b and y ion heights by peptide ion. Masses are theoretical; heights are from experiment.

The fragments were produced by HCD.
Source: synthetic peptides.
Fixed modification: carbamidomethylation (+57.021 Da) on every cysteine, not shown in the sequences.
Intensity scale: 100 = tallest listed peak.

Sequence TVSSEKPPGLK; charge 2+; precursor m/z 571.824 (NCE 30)
147.113 15 y1
201.123 41 b2
288.155 6 b3
317.218 4 y3
414.271 4 y4
428.250 6 y8 2+
471.766 65 y9 2+
504.230 2 b5
511.324 47 y5
521.301 10 y10 2+
639.419 13 y6
768.461 10 y7
855.493 17 y8
883.452 2 b9
942.525 100 y9

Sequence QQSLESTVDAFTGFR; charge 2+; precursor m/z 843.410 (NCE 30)
175.119 9 y1
257.124 27 b2
322.187 3 y2
344.156 9 b3
379.209 12 y3
457.241 2 b4
480.257 16 y4
586.283 4 b5
627.325 17 y5
698.362 44 y6
813.389 55 y7
912.457 35 y8
1013.505 36 y9
1100.537 100 y10
1229.580 61 y11
1342.664 15 y12
1429.696 48 y13

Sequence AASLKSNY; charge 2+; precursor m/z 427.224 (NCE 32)
143.081 100 b2
182.081 65 y1
230.114 18 b3
296.124 8 y2
343.198 4 b4
383.156 7 y3
511.251 75 y4
558.325 4 b6
624.335 17 y5
672.367 8 b7
711.367 64 y6
782.404 6 y7

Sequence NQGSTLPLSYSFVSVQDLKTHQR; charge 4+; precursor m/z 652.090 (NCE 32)
175.119 18 y1
243.109 25 b2
271.146 2 y4 2+
300.130 4 b3
303.178 11 y2
387.162 3 b4
391.735 7 y6 2+
440.236 18 y3
488.210 8 b5
513.278 10 y8 2+
541.284 30 y4
562.812 21 y9 2+
601.294 59 b6
606.328 100 y10 2+
655.862 83 y11 2+
669.022 23 y17 3+
669.379 33 y5
698.347 7 b7
729.397 73 y12 2+
769.409 3 y20 3+
772.913 98 y13 2+
782.463 20 y6
788.417 5 y21 3+
811.431 10 b8
854.444 49 y14 2+
897.490 27 y7
897.960 73 y15 2+
898.463 88 b9
954.502 15 y16 2+
1003.029 29 y17 2+
1025.549 34 y8
1124.617 9 y9
1211.649 35 y10
1310.718 7 y11

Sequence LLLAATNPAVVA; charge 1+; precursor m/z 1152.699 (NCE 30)
227.175 65 b2
340.259 59 b3
411.297 50 b4
456.282 100 y5
482.334 53 b5
583.381 27 b6
697.424 55 b7
794.477 22 b8
865.514 23 b9
964.583 17 b10

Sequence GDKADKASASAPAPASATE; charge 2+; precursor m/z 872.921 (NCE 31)
148.060 6 y1
249.108 30 y2
301.151 2 b3
320.145 3 y3
372.188 8 b4
407.177 7 y4
478.214 1 y5
487.215 11 b5
501.746 3 b11 2+
550.273 5 b12 2+
575.267 100 y6
585.791 16 b13 2+
615.310 8 b6
634.318 7 b14 2+
646.304 6 y7
669.836 12 b15 2+
686.347 10 b7
713.352 11 b16 2+
743.357 35 y8
748.871 11 b17 2+
773.379 7 b8
786.897 2 y17 2+
799.394 9 b18 2+
814.394 8 y9
844.416 12 b9
901.426 2 y10
931.448 10 b10
972.463 1 y11
1002.485 39 b11
1099.538 4 b12
1170.575 54 b13
1258.627 2 y14
1338.665 7 b15
1373.654 1 y15
1425.697 2 b16
1444.691 1 y16
1496.734 3 b17

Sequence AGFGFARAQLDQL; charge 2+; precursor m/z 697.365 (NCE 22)
260.160 52 y2
276.134 11 b3
375.187 51 y3
480.224 13 b5
488.271 28 y4
510.275 16 b10 2+
567.788 37 b11 2+
616.330 12 y5
631.817 100 b12 2+
633.336 27 y11 2+
707.362 19 b7
778.399 15 b8
843.468 11 y7
906.458 53 b9
914.505 29 y8
1019.542 65 b10
1061.574 21 y9
1118.595 13 y10
1134.569 59 b11

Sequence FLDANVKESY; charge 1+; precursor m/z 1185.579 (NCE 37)
182.081 9 y1
261.160 44 b2
269.113 6 y2
376.187 100 b3
447.224 18 b4
526.251 33 y4
561.267 16 b5
625.319 4 y5
660.335 9 b6
917.473 3 b8

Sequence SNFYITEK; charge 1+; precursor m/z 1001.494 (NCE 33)
147.113 11 y1
202.082 49 b2
276.155 8 y2
349.151 100 b3
377.203 40 y3
490.287 22 y4
512.214 30 b4
625.298 6 b5
653.350 11 y5
726.346 3 b6
800.419 7 y6